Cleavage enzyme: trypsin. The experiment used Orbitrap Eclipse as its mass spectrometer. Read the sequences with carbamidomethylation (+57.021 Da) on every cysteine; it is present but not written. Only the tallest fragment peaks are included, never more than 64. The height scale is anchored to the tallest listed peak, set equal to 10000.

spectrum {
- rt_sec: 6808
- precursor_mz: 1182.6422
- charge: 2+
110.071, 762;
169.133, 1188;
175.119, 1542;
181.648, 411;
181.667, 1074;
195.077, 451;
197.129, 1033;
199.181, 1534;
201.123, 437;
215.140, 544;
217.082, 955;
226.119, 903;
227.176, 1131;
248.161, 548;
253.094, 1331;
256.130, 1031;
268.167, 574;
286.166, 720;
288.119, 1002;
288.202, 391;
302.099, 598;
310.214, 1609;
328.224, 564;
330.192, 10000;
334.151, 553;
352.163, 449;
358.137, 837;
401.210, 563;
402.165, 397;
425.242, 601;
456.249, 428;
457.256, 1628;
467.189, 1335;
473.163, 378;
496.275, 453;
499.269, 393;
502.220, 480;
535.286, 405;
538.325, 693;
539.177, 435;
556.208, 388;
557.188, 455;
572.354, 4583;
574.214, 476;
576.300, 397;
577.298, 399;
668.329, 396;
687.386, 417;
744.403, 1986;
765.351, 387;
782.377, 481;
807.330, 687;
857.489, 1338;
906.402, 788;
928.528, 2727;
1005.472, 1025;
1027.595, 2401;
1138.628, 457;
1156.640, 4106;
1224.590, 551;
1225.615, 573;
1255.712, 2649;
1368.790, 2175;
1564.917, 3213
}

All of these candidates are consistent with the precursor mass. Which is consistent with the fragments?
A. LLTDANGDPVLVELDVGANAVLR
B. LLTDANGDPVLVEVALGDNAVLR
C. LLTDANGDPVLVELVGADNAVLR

Option B.

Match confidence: confident, 99%
Fragment ions:
y5 572.354
y11 1156.640
y15 1564.917
y9 928.528
y12 1255.712
y10 1027.595
y13 1368.790
y7 744.403
b3-H2O 310.214
y1 175.119
a2 199.181
y8 857.489
int PV-CO 169.133
b2 227.176
int PV 197.129
int TDA 288.119
int TD 217.082
int DANG 358.137
int PVLVE 538.325
b4-H2O 425.242
b3 328.224
int LT 215.140
b8-H2O 782.377
y11-H2O 1138.628
b5-H2O 496.275
y6 687.386
int TDAN 402.165
b7-NH3 668.329
y2 288.202
Likely co-fragmented peptide: HDVDPNEVVSVGDEVEALVLTK (2+, m/z 1182.60): y2 248.161, b2 253.094, b3 352.163, b4 467.189, b7 807.330, b8 906.402, b9 1005.472